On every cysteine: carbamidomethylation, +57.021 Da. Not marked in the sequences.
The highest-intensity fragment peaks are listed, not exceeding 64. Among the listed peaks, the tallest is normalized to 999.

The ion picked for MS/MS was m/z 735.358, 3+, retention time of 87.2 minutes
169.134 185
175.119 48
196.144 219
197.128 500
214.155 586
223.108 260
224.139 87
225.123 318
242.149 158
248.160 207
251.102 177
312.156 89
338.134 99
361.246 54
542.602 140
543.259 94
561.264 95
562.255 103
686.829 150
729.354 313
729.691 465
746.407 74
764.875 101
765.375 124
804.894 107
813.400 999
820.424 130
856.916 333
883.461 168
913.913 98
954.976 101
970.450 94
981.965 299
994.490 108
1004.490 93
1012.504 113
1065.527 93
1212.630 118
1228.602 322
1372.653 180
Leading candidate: QISYSPGVCSIEHQQEITK, 0.99
Elemental formula: C94H150N26O33S | Explained intensity: 75% | Bond coverage: 11 of 18 | From protein: Serine/threonine-protein kinase MRCK alpha (CDC42BPA, Q5VT25) | Protein's organism: Homo sapiens | Order not fixed by the main ion series: Q1-I2, S3-Y4, G7-V8, S10-I11, Q14-E16, T18-K19
Annotated peaks:
a2	214.155
SY-CO internal	223.108
b2-H2O	224.139
b2-NH3	225.123
b2	242.149
y2	248.160
SY internal	251.102
b3-NH3	312.156
SYS internal	338.134
y3	361.246
b5-H2O	561.264
b5-NH3	562.255
y11++	686.829
prec-H2O+++	729.354
prec-NH3+++	729.691
y6	746.407
y13++	764.875
y13++ isotope	765.375
y14-NH3++	804.894
y14++	813.400
y15++	856.916
y7	883.461
b17-NH3++	970.450
y17++	981.965
y8-H2O	994.490
y8	1012.504
y10	1212.630
y11	1372.653

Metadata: The sample under study is from Homo sapiens. Sample conditions: strain: MiaPaCa-2; material: cell lysate immunoprecipitate; genotype: Flag-NUPR1 overexpression; treatment: glucose starvation; time: 24 h; extract: anti-Flag immunoprecipitation. Digestion of the proteins employed trypsin. Spectra were acquired by HCD fragmentation; the instrument was Q Exactive Plus.